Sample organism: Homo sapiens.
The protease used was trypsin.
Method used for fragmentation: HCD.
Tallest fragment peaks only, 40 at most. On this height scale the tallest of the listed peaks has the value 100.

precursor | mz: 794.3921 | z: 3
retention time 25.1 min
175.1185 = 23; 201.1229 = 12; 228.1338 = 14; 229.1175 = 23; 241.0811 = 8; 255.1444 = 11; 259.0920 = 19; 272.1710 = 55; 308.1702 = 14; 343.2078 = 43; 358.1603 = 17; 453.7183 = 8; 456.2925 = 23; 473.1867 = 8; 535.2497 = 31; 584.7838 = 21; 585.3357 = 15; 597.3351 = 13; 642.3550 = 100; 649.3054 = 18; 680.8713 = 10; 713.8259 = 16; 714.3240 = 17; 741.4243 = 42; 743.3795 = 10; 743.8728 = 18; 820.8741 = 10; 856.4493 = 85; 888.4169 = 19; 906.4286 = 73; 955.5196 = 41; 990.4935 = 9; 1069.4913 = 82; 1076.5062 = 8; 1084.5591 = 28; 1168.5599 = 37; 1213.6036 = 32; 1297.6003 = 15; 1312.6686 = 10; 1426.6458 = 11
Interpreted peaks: y1 at 175.1185 | int(SL) at 201.1229 | int(VE) at 229.1175 | int(EE-H2O) at 241.0811 | y2-NH3 at 255.1444 | int(EE) at 259.0920 | y2 at 272.1710 | b2 at 308.1702 | y3 at 343.2078 | int(VEE) at 358.1603 | b8^2 at 453.7183 | y4 at 456.2925 | int(EEVD) at 473.1867 | b9^2 at 535.2497 | b10^2 at 584.7838 | y5 at 585.3357 | y6 at 642.3550 | b11^2 at 649.3054 | b12^2 at 713.8259 | b12^2+i at 714.3240 | y7 at 741.4243 | b14^2 at 820.8741 | y8 at 856.4493 | b8-H2O at 888.4169 | b8 at 906.4286 | y9 at 955.5196 | b9 at 1069.4913 | y10 at 1084.5591 | b10 at 1168.5599 | y11 at 1213.6036 | b11 at 1297.6003 | y12 at 1312.6686 | b12 at 1426.6458
Proposed sequence: [Acetyl]-KHPDADSLYVEEVDVGEIAPR, probability 0.99
Modified residues: acetylation on the N-terminus
Elemental formula: C104H161N27O37
Theoretical neutral mass: 2380.1547 Da
Mass error: -0.1 ppm
Intensity explained: 92%
Cleavages seen: 14 of 20
Source protein: Aminoacyl tRNA synthase complex-interacting multifunctional protein 1 (AIMP1, Q12904)
Organism: Homo sapiens
Stretches of unproven order: K1-H2, P3-L8